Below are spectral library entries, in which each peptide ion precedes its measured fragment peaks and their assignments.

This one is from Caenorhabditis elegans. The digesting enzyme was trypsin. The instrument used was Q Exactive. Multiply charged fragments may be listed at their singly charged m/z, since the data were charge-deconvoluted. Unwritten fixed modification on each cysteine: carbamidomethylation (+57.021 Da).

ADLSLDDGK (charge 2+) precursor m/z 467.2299
141.066 12
147.113 32 y1
152.056 3
157.061 6
157.097 6
159.076 9 a2
167.093 5
169.061 42 b2-H2O
173.128 8
175.071 6
175.119 5
187.072 8 b2
195.088 14
200.103 2
201.123 12
203.066 8
204.134 12 y2
226.082 5
234.145 3
248.160 10
251.150 4
253.092 11
270.142 3
294.156 7
298.140 3
303.177 6
310.114 4
319.161 11 y3
329.153 3
331.197 12
346.139 3
379.676 3
394.189 3
434.188 9 y4
434.773 5
459.292 4
492.218 4
506.261 6
529.202 3
530.327 8
540.220 5
547.270 13 y5
558.232 2
586.226 5
593.289 4
612.244 3
617.360 23
634.303 40 y6
638.362 5
639.295 33
669.265 5
687.272 3
730.351 2
730.445 6
747.388 13 y7
751.438 6
761.393 3
776.357 89
798.343 13
815.364 5
833.378 100
862.408 3 y8
888.504 11
932.439 27
Conf.: 99%